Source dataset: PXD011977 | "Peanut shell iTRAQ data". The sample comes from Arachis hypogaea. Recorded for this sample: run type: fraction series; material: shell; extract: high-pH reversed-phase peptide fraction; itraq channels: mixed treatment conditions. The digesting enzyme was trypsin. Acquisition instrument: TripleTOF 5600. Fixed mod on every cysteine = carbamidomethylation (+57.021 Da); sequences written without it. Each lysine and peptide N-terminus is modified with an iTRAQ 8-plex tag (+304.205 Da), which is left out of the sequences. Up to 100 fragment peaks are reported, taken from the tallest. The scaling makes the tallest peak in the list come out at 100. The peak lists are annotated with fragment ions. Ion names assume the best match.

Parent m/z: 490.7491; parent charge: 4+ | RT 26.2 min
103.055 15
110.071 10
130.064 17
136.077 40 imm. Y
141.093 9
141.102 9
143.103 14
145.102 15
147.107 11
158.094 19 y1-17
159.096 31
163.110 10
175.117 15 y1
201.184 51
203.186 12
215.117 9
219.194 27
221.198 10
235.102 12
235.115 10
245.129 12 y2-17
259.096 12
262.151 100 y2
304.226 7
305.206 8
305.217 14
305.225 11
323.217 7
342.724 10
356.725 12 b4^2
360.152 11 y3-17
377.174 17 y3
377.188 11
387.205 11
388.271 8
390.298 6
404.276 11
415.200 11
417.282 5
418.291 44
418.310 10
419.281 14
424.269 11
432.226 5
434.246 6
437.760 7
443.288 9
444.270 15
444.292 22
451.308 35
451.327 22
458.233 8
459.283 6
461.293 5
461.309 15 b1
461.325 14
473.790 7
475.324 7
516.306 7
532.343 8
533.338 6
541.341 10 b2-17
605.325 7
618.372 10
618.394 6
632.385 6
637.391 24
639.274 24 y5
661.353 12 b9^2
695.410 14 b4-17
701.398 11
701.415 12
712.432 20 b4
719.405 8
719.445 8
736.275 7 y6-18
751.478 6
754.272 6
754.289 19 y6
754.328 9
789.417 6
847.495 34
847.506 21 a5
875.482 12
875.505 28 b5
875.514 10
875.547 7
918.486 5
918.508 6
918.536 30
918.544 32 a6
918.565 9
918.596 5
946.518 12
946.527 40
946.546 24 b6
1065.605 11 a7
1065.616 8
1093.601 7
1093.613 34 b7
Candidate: RPPGYAFIDFDDSR
Confidence: firm
Not ruled out: none
Elemental formula: C82[13C]7H130N23[15N]O26; Theoretical neutral mass: 1958.9793 Da; Intensity explained: 34%; Cleavages seen: 10 of 13; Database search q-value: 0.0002; Neutral mass: 1958.967 Da; Order taken from the database: P2-G4, F10-D11